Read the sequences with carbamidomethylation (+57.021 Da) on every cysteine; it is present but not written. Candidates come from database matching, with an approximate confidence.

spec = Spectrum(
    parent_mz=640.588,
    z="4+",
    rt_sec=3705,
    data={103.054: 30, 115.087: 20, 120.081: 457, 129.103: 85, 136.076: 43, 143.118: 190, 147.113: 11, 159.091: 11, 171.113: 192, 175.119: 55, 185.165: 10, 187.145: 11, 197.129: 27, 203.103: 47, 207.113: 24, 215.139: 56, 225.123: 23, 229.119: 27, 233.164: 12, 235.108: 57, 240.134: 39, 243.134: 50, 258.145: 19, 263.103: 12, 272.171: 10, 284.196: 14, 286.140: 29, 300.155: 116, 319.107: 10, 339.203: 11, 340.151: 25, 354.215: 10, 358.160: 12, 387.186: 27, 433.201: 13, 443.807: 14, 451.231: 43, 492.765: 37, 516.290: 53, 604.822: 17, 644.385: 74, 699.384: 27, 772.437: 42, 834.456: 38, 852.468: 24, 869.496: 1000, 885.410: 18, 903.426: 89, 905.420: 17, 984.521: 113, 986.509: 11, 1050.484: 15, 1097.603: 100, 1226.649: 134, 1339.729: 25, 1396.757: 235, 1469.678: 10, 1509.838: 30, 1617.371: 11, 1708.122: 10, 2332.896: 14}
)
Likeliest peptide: EKVCTGLDFLGLEIDPQKNNIR (confidence 99%)
Modified residues: only the fixed ones
Backbone bonds with an ion: 13 of 21
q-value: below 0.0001
Protein match: Acetate kinase (ackA, A0A0B7H073)
Protein positions: 340-361
Observed mass: 2558.323 Da
Order taken from the database: E1-K2, V3-D8, N19-I21
Peaks accounted for: 120.081 is Imm-F, 143.118 is internal GL-CO, 171.113 is internal GL, 175.119 is y1, 215.139 is internal LE-CO, 225.123 is internal LE-H2O, 229.119 is internal LD, 235.108 is internal DF-CO, 240.134 is b2-H2O, 243.134 is internal LE, 258.145 is b2, 263.103 is internal DF, 284.196 is internal LGL, 286.140 is internal GLD, 300.155 is internal GLE, 319.107 is internal CTG, 339.203 is b3-H2O, 340.151 is internal EID-H2O, 354.215 is internal PQK, 358.160 is internal EID, 387.186 is internal TGLD, 492.765 is y8++, 516.290 is y4, 604.822 is y10-H2O++, 644.385 is y5, 772.437 is y6, 852.468 is y7-NH3, 869.496 is y7, 885.410 is b8-H2O, 903.426 is b8, 984.521 is y8, 1050.484 is b9, 1097.603 is y9, 1226.649 is y10, 1339.729 is y11, 1396.757 is y12, 1509.838 is y13

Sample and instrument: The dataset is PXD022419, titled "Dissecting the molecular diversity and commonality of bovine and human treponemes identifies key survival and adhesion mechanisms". Experimental condition: material: cell pellet. Protease for the digest: trypsin. For these measurements the instrument was Q Exactive.